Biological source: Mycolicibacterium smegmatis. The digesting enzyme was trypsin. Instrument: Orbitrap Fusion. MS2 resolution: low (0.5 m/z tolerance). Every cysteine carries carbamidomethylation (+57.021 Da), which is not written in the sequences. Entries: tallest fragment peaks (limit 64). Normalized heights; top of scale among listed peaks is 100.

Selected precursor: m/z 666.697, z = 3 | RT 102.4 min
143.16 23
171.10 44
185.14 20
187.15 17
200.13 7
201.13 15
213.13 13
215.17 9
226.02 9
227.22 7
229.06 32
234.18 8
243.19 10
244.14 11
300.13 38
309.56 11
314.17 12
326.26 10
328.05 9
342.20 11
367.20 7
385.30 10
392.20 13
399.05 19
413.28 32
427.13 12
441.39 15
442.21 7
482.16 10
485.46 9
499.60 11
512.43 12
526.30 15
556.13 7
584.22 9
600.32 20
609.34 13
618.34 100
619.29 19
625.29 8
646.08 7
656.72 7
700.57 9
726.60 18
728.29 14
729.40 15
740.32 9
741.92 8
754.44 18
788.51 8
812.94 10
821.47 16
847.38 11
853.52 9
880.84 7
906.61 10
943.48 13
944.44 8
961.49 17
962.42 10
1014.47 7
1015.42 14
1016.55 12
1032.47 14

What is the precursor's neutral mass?
1997.069 Da, i.e. (m/z − 1.00728) × 3.

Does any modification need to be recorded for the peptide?
No, none to report.

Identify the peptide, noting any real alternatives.
1. VAELIVEVLANTQPEGTSK 99%

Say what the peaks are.
143.16 [a2], 171.10 [b2], 234.18 [y2], 300.13 [b3], 392.20 [y4], 413.28 [b4], 526.30 [b5], 600.32 [y6-H2O], 618.34 [y6], 619.29 [y6 M+1], 625.29 [b6], 754.44 [b7], 847.38 [y8], 853.52 [b8], 943.48 [y9-H2O], 961.49 [y9], 962.42 [y9 M+1], 1014.47 [y10-H2O], 1015.42 [y10-NH3], 1032.47 [y10]